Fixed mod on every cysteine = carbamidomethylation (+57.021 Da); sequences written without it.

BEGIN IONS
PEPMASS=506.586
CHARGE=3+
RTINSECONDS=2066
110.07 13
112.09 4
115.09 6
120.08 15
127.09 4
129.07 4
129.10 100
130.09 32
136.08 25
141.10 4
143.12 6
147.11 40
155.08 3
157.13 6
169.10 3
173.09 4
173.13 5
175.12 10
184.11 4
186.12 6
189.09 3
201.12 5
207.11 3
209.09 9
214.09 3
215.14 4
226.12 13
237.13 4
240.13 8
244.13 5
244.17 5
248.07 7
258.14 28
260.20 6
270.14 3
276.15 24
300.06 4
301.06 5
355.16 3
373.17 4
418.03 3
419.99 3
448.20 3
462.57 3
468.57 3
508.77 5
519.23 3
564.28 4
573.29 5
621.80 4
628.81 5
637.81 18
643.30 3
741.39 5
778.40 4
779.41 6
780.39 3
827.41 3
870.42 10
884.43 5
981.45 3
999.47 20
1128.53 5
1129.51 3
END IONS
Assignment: DKEELRN[Deamidated]LAGN[Deamidated]EK (high)
Elemental formula: C62H104N18O26
Intensity explained: 52%
Order not fixed by the main ion series: D1-K2, L5-L8
Peak identities:
147.11  y1
276.15  y2
448.20  y4
519.23  y5
508.77  y9++
573.29  y10++
637.81  y11++
244.13  b2
373.17  b3
564.28  b10++
621.80  b11++
129.10  y1-H2O
130.09  y1-NH3
258.14  y2-H2O
628.81  y11-H2O++
226.12  b2-H2O
355.16  b3-H2O
112.09  Imm-R-NH3

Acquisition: Proteolytic enzyme: trypsin. Mass spectrometer Q Exactive Plus, fragmentation HCD.